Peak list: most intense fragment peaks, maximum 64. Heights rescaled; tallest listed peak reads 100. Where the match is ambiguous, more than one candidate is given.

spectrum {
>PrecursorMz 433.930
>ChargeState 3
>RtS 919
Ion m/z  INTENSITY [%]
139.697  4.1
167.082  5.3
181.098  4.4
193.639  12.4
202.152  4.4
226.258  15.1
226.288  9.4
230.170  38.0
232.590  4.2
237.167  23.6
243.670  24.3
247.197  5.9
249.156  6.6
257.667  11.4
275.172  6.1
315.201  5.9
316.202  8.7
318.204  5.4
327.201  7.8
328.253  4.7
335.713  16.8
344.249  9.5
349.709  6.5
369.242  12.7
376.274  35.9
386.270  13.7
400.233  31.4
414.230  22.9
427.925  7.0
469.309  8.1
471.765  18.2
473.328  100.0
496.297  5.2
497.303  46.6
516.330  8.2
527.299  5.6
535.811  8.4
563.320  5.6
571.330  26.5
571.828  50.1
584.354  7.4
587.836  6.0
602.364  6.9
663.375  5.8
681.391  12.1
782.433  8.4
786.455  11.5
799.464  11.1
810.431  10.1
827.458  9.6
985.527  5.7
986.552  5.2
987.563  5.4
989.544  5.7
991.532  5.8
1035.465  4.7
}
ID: [TMT6plex]-RQPSEPK[TMT6plex] - almost certain, 98%
Share of listed intensity explained: 51% | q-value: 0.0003 | Source protein: Ras-related protein Rab-22A (RAB22A, Q9UL26) | Residues: 184-190 | Taxon: Homo sapiens | Neutral mass: 1298.768 Da | Order not fixed by the main ion series: P3-S4
Assignments: 473.328 -> y2, 497.303 -> b2-NH3, 230.170 -> cleaved tag, 376.274 -> y1, 237.167 -> y2^2, 414.230 -> b5^2, 386.270 -> b1, 193.639 -> b1^2, 681.391 -> b4-NH3, 786.455 -> y5, 257.667 -> b2^2, 799.464 -> a5, 810.431 -> b5-NH3, 827.458 -> b5, 584.354 -> y3-H2O, 427.925 -> precursor-H2O^3, 602.364 -> y3, 249.156 -> b2-NH3^2, 349.709 -> b4^2

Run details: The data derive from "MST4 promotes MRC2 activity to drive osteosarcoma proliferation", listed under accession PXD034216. Sampled organism(s): Homo sapiens. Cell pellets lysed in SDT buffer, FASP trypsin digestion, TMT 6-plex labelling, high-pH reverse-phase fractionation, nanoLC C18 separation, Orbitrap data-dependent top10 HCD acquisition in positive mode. Recorded for this sample: strain: SaOS-2; material: osteosarcoma cells; tmt mix: MST4 overexpression and empty vector control, three replicates each. Proteolysis: trypsin. Instrument: Orbitrap Fusion; fragmentation: HCD.